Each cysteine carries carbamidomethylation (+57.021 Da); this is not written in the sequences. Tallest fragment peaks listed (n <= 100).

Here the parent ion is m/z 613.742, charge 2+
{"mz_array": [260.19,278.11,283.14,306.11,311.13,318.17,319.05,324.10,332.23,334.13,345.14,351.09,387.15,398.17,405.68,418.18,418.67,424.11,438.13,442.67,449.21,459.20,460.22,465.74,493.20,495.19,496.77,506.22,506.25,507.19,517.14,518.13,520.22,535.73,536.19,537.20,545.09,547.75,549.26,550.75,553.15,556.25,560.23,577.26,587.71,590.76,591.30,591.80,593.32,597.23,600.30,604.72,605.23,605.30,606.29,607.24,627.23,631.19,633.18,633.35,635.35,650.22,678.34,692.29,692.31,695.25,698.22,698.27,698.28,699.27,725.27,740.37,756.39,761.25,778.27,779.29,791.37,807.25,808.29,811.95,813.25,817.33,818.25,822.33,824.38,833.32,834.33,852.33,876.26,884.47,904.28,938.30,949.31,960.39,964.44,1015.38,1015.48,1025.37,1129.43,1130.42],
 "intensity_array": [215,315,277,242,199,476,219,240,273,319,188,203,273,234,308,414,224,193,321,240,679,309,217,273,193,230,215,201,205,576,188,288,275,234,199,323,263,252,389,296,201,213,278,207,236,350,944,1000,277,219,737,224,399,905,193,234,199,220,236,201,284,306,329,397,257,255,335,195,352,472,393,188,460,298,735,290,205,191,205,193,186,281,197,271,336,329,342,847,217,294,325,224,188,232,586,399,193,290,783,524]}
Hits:
1) PNYCDQMGNK (confidence 99%)
PTMs: only the fixed ones | Calculated mass: 1225.4856 Da | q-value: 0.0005 | Neutral mass: 1225.469 Da | Termini: one end was not made by the enzyme
Peaks accounted for: {"318.17": "y3", "449.21": "y4", "560.23": "y5-NH3", "577.26": "y5", "605.23": "parent-NH3 2+", "633.18": "b5-NH3", "650.22": "b5", "692.31": "y6", "761.25": "b6-NH3", "778.27": "b6", "834.33": "y7-H2O", "852.33": "y7", "949.31": "b8-NH3", "1015.38": "y8", "1129.43": "y9"}

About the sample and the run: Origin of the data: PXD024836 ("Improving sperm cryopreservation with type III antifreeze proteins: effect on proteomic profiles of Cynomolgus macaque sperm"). Sample conditions: organism: Macaca fascicularis; material: sperm. The protease here was trypsin. MS used: timsTOF Pro.